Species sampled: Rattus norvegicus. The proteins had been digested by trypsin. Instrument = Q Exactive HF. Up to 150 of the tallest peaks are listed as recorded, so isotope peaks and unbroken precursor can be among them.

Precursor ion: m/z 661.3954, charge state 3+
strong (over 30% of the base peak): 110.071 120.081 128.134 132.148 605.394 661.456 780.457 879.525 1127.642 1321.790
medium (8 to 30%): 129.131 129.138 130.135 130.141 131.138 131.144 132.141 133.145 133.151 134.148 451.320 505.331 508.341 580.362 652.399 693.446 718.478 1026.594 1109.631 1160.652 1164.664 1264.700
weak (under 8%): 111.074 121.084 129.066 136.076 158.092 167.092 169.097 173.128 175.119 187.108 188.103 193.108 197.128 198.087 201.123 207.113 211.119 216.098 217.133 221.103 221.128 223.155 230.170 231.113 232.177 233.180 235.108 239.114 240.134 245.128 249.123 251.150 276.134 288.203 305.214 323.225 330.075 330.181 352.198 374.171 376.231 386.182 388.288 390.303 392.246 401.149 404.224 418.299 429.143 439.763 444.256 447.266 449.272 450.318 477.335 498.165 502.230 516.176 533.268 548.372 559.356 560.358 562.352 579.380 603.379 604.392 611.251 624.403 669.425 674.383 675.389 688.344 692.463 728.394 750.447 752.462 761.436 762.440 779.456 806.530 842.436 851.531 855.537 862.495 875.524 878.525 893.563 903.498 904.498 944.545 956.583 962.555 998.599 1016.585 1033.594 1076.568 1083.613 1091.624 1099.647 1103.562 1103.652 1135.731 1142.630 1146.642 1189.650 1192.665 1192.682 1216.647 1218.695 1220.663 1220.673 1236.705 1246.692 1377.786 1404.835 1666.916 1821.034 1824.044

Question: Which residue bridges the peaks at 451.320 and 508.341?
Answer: Between the peaks lies a gap of 57.021, matching glycine (G), for which the residue mass is 57.021.

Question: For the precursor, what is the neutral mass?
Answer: The value is 1981.164 Da, the product of (m/z − 1.00728) and 3.

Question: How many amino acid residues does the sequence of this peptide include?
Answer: Number of residues: 12.

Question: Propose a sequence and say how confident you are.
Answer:
  [TMTpro]-SIFQVFTHLPGK[TMTpro] - confident, 99%

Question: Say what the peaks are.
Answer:
m/z 110.07: imm. H
m/z 111.07: imm. H isotope
m/z 120.08: imm. F
m/z 121.08: imm. F isotope
m/z 128.13: reporter
m/z 129.13: reporter
m/z 129.14: reporter
m/z 130.14: reporter
m/z 130.14: reporter
m/z 131.14: reporter
m/z 131.14: reporter
m/z 132.14: reporter
m/z 132.15: reporter
m/z 133.15: reporter
m/z 133.15: reporter
m/z 134.15: reporter
m/z 211.12: int. TH-CO
m/z 221.10: int. TH-H2O
m/z 221.13: int. FT-CO
m/z 223.16: int. HL-CO
m/z 231.11: int. FT-H2O
m/z 239.11: int. TH
m/z 249.12: int. FT
m/z 251.15: int. HL
m/z 276.13: int. FQ
m/z 305.21: cleaved tag
m/z 352.20: int. THL
m/z 386.18: int. FTH
m/z 392.25: b1
m/z 451.32: y1
m/z 477.34: a2
m/z 505.33: b2
m/z 508.34: y2
m/z 605.39: y3
m/z 624.40: a3
m/z 652.40: b3
m/z 718.48: y4
m/z 752.46: a4
m/z 762.44: b4-H2O
m/z 780.46: b4
m/z 851.53: a5
m/z 855.54: y5
m/z 862.50: b5-NH3
m/z 879.53: b5
m/z 956.58: y6
m/z 998.60: a6
m/z 1026.59: b6
m/z 1099.65: a7
m/z 1103.65: y7
m/z 1109.63: b7-H2O
m/z 1127.64: b7
m/z 1236.71: a8
m/z 1246.69: b8-H2O
m/z 1264.70: b8
m/z 1377.79: b9

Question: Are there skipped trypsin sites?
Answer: Missed sites: 0.

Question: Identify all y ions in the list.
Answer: y1, y2, y3, y4, y5, y6 and y7.

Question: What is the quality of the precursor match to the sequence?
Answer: The calculated value is m/z 661.3955, and the resulting error is -0.1 ppm.

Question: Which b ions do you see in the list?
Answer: b1, b2, b3, b4, b5, b6, b7, b8 and b9.